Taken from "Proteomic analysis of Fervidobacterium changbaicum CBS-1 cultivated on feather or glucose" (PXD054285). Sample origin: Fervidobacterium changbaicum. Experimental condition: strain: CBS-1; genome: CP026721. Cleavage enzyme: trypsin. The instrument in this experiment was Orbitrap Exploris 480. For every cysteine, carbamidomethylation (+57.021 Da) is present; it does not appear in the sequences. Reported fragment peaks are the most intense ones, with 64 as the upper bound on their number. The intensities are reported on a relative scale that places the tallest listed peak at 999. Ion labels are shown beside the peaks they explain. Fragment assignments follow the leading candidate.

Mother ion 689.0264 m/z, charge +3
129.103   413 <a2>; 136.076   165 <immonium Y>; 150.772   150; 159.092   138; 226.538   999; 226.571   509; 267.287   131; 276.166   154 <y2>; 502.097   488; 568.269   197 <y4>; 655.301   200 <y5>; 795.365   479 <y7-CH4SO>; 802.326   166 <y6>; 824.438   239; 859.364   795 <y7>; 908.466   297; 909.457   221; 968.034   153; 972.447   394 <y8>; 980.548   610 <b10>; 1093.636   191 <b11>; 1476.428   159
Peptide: GVIKPGVEAEIIGM(+15.99)SYETR
Est. probability: 0.90
Formula: C90H149N23O30S
Monoisotopic mass: 2064.0561 Da
Bond coverage: 7 of 18